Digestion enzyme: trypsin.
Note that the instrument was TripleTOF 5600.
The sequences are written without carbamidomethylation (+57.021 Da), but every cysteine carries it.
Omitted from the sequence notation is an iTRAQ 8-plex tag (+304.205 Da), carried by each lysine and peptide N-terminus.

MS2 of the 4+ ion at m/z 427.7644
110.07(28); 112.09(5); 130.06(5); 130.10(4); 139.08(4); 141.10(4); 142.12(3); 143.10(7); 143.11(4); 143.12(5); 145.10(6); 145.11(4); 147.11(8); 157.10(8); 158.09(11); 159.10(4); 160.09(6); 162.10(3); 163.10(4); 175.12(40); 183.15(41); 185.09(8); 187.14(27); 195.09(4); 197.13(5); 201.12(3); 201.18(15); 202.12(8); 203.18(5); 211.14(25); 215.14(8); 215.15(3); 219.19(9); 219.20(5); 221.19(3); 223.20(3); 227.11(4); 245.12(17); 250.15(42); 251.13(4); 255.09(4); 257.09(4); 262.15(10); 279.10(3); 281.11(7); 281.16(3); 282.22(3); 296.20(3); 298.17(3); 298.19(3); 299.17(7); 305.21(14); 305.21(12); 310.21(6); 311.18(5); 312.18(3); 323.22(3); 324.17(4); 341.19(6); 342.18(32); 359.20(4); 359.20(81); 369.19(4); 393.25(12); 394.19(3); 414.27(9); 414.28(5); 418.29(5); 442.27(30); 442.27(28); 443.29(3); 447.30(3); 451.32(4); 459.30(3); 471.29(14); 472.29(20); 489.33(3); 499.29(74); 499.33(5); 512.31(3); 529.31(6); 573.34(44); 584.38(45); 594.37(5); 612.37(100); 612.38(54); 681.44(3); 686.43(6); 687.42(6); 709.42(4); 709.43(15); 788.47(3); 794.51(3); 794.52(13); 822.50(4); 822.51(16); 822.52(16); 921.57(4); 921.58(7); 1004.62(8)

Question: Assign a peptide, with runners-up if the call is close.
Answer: HGLPLVTLTLPSR - very high

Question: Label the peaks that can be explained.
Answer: 110.07 -> H immonium, 112.09 -> R-NH3 immonium, 157.10 -> internal PS-CO, 158.09 -> y1-NH3, 175.12 -> y1, 183.15 -> internal LP-CO, 185.09 -> internal PS, 187.14 -> internal TL-CO, 197.13 -> internal TL-H2O, 201.12 -> internal VT, 211.14 -> internal LP, 215.14 -> internal TL, 245.12 -> y2-NH3, 250.15 -> b2(2+), 262.15 -> y2, 298.17 -> internal LPS, 305.21 -> whole tag, 341.19 -> y3-H2O, 342.18 -> y3-NH3, 359.20 -> y3, 414.28 -> a1, 442.27 -> b1, 471.29 -> a2, 472.29 -> y4, 499.29 -> b2, 573.34 -> y5, 584.38 -> a3, 594.37 -> b3-H2O, 612.38 -> b3, 681.44 -> a4, 686.43 -> y6, 709.43 -> b4, 794.52 -> a5, 822.51 -> b5, 921.58 -> b6, 1004.62 -> b7-H2O